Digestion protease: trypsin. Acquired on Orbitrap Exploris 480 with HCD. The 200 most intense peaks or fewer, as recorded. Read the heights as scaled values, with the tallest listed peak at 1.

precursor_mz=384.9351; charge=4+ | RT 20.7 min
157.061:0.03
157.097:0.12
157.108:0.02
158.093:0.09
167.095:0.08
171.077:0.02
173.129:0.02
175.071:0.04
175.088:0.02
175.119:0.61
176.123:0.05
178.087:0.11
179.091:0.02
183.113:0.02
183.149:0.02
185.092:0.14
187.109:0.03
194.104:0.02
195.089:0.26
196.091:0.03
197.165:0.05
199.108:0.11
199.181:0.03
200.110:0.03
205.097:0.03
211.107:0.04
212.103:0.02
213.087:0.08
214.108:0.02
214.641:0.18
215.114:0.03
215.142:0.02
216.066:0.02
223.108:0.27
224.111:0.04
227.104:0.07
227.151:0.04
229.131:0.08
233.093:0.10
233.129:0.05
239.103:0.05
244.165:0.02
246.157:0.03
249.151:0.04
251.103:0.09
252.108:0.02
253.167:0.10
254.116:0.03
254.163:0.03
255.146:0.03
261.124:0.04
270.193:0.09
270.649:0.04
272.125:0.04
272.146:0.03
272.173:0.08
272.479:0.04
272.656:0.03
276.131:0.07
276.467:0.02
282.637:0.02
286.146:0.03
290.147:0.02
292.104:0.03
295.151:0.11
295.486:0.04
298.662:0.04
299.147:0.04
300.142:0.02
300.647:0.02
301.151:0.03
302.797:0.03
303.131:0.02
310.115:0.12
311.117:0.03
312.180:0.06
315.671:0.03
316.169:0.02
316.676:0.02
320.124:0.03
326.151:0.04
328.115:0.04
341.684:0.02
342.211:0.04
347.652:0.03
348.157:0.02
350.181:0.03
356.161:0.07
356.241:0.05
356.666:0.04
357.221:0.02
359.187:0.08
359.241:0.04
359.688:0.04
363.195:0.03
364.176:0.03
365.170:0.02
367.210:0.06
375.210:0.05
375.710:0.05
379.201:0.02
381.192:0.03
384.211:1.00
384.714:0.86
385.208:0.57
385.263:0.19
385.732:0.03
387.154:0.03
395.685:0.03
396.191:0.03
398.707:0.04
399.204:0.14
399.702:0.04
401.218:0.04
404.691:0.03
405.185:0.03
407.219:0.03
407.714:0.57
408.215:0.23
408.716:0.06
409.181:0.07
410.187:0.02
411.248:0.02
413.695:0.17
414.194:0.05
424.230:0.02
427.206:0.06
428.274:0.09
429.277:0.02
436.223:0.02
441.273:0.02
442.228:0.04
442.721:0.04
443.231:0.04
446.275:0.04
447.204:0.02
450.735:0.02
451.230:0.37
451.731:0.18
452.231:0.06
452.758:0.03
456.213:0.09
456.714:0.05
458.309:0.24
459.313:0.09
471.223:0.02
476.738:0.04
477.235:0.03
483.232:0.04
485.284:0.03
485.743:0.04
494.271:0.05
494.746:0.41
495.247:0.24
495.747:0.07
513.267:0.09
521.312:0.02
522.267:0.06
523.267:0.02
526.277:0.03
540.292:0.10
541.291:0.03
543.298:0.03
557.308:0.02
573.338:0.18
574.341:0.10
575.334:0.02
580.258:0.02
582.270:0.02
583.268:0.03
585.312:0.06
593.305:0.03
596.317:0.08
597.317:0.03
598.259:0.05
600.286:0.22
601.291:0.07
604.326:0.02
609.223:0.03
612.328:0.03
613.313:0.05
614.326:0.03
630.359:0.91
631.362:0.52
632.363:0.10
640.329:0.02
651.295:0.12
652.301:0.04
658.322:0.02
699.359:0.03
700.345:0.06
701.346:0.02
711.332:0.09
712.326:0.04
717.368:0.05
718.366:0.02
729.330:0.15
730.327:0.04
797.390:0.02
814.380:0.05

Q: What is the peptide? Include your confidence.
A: LRNPDDPESNSHR
Certainty: almost certain

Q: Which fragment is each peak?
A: 157.11 = y1-H2O | 158.09 = y1-NH3 | 175.12 = y1 | 176.12 = y1 M+1 | 253.17 = b2-NH3 | 270.19 = b2 | 276.13 = y7+++ | 276.47 = y7+++ M+1 | 290.15 = b5-NH3++ | 295.15 = y2-NH3 | 298.66 = b5++ | 312.18 = y2 | 328.12 = PDD internal | 356.16 = y6-H2O++ | 356.24 = a3 | 356.67 = y12++++ | 365.17 = y6++ | 367.21 = b3-NH3 | 404.69 = y7-H2O++ | 405.19 = y7-NH3++ | 413.70 = y7++ | 414.19 = y7++ M+1 | 483.23 = RNPD internal | 495.25 = y4-H2O | 582.27 = y5-H2O | 596.32 = b5 | 597.32 = b5 M+1 | 600.29 = y5 | 601.29 = y5 M+1 | 712.33 = y12++ | 729.33 = y6 | 730.33 = y6 M+1
Likely also present: HGDVIAR, charge 2, m/z 384.21; its peaks: 195.09 = b2 | 246.16 = y2 | 310.12 = b3 | 359.24 = y3 | 458.31 = y4 | 522.27 = b5 | 573.34 = y5 | 593.31 = b6 | 630.36 = y6